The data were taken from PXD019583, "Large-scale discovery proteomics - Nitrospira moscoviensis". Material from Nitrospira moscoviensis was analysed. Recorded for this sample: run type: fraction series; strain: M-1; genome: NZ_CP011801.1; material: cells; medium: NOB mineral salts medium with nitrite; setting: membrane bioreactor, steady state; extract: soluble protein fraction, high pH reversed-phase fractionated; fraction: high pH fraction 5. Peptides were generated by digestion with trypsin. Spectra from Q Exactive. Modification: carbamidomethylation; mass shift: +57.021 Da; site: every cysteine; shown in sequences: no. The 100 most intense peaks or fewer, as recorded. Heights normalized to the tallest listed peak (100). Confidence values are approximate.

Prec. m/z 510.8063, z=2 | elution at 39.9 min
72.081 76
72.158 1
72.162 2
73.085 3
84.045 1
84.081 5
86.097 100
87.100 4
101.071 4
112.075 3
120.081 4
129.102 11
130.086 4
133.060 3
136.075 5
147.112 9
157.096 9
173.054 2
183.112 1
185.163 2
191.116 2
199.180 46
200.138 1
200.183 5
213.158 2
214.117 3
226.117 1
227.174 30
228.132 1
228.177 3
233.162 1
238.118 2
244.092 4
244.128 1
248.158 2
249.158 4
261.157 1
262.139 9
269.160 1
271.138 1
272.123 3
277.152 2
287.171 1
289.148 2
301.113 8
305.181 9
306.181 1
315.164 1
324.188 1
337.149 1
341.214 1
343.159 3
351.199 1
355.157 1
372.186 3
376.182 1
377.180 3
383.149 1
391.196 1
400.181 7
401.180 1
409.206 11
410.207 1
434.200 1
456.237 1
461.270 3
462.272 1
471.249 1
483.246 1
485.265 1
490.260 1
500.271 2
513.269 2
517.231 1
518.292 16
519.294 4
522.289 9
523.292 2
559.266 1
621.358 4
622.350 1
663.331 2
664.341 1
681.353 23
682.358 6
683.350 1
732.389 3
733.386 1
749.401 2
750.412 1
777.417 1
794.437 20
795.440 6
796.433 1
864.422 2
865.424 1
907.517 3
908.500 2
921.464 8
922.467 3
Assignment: ILIYGK[+27.9949]GTK
Estimated confidence: 90%
PTMs: formylation on K6 | Formula: C48H81N11O13 | Monoisotopic mass: 1019.6015 Da | Error: -3.4 ppm | Intensity explained: 59% | Bond coverage: 8 of 8 | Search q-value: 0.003 | Source protein: Glutaredoxin (grxD, A0A0K2GHQ0) | Protein's organism: Nitrospira moscoviensis | Observed mass: 1019.598 Da | Order taken from the database: none
Fragment assignments: 147.112 y1, 248.158 y2, 305.181 y3, 461.270 y4, 518.292 y5, 681.353 y6, 794.437 y7, 907.517 y8, 227.174 b2, 129.102 y1-H2O, 130.086 y1-NH3, 287.171 y3-H2O, 777.417 y7-NH3, 199.180 a2, 214.117 internal-GK[+27.9949], 249.158 internal-IY-CO, 271.138 internal-GK[+27.9949]G, 277.152 internal-IY, 315.164 internal-K[+27.9949]GT, 372.186 internal-GK[+27.9949]GT, 377.180 internal-YGK[+27.9949], 434.200 internal-YGK[+27.9949]G, 490.260 internal-IYGK[+27.9949], 84.081 imm K-NH3, 86.097 imm L/I, 136.075 imm Y, 87.100 imm L/I 13C, 200.183 a2 13C, 228.177 b2 13C, 306.181 y3 13C, 462.272 y4 13C, 519.294 y5 13C, 682.358 y6 13C, 795.440 y7 13C